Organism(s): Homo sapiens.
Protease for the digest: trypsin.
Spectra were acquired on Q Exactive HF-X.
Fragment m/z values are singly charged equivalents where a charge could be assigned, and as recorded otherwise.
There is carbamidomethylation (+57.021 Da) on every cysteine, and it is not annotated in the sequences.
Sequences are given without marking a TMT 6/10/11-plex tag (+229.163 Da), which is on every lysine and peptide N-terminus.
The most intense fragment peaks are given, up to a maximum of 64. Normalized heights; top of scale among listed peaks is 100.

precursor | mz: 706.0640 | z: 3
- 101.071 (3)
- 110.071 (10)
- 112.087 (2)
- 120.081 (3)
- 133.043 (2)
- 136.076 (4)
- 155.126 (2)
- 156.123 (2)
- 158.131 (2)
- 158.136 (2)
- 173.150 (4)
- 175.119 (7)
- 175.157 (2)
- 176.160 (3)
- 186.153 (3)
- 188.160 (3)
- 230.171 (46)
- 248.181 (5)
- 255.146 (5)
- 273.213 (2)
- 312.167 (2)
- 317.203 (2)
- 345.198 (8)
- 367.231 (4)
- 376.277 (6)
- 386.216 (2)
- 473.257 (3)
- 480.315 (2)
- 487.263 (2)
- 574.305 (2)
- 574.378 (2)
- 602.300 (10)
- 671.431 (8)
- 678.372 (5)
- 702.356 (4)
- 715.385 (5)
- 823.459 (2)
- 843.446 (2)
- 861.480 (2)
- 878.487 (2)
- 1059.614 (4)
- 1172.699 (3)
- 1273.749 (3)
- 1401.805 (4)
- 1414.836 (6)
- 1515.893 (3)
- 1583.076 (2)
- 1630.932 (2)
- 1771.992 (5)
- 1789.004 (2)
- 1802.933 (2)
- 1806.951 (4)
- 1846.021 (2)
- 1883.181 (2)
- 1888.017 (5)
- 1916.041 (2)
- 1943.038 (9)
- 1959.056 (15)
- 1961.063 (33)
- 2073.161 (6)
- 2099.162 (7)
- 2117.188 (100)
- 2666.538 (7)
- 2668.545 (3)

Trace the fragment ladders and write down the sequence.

Precursor record: m/z 706.0640 | charge 3+ | neutral mass 2115.170 Da.

The y ladder begins at 19.018 (water plus a proton) and is read from the C-terminus:
y1 175.119: +156.101 = R
y ion 386.216: +211.097 = a gap, perhaps N + P
y ion 487.263: +101.047 = T
y ion 702.356: +215.093 = a gap, perhaps N + T, or Q + S
y ion 1059.614: +357.258 = K(+229.16)
y ion 1172.699: +113.085 = L/I
y ion 1273.749: +101.050 = T
y ion 1401.805: +128.056 = Q
y ion 1771.992: +370.187 = a gap that this step does not resolve
Last y ion to MH+: 344.19 = D with the terminal +229.16

b series, read from the N-terminus, starting from a proton (1.007):
b1 345.198: +344.191 = D with the terminal +229.16
b2 473.257: +128.059 = Q
b3 602.300: +129.043 = E
b4 715.385: +113.085 = L/I
b5 843.446: +128.061 = Q
b ion 1414.836: +571.390 = a gap that this step does not resolve

What the steps support is DQELQTLK{215.093}T{211.097}R; they leave the rest open. Any L could be I.

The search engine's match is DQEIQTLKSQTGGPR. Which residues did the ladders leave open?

215.093 = SQ (calculated 215.091)
211.097 = GGP (calculated 211.096)
Its calculated mass is 2115.169 Da, and the precursor gives 2115.170.

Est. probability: 99%
Fragment annotation: 175.119: y1+ +R, 386.216: y4+ +GGP, 487.263: y5+ +T, 702.356: y7+ +SQ, 1059.614: y8+ +K, 1172.699: y9+ +L, 1273.749: y10+ +T, 1401.805: y11+ +Q, 1771.992: y14+ +QEI, 345.198: b1+ +D, 473.257: b2+ +Q, 602.300: b3+ +E, 715.385: b4+ +I, 843.446: b5+ +Q, 1414.836: b8+ +TLK, 255.146: y2-NH3+, 312.167: y3-NH3+, 317.203: a1+, 574.305: a3+, 101.071: Q immonium, 112.087: R-NH3 immonium, 230.171: whole tag